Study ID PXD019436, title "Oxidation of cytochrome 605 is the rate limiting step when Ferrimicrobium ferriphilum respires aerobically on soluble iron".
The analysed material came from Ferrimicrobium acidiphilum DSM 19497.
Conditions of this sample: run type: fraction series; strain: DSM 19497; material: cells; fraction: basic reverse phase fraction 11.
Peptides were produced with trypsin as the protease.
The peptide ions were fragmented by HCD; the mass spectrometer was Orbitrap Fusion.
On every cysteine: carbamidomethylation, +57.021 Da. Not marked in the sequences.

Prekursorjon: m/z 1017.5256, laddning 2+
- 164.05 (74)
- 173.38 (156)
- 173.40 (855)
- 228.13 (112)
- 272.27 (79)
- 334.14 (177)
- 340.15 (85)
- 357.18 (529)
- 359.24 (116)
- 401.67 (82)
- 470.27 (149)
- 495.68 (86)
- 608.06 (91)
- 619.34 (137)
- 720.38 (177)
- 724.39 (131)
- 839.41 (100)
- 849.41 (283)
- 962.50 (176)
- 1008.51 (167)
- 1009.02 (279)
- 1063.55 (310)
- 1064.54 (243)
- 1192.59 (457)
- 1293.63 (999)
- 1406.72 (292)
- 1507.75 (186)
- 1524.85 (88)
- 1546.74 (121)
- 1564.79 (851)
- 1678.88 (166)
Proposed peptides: {"LNQ[Deamidated]IGTLTETLETMELAR": "85%", "LN[Deamidated]QIGTLTETLETMELAR": "10%"}
Positional isomers that this scan does not fully resolve.
Modifications: deamidation on Q3; Chemical formula: C86H148N22O32S; Theoretical neutral mass: 2033.0351 Da; Intensity explained: 72%; Cleavages seen: 14 of 17; Protein match: Enolase (eno, A0A0D8FVC8); Species: Ferrimicrobium acidiphilum
Peak annotations for the first candidate: b2+ (228.13), b3-NH3+ (340.15), b3+ (357.18), y3+ (359.24), b4+ (470.27), y5+ (619.34), y6+ (720.38), b7-NH3+ (724.39), y7+ (849.41), y8+ (962.50), prec-H2O++ (1008.51), prec-NH3++ (1009.02), y9+ (1063.55), y10+ (1192.59), y11+ (1293.63), y12+ (1406.72), y13+ (1507.75), b14+ (1546.74), y14+ (1564.79)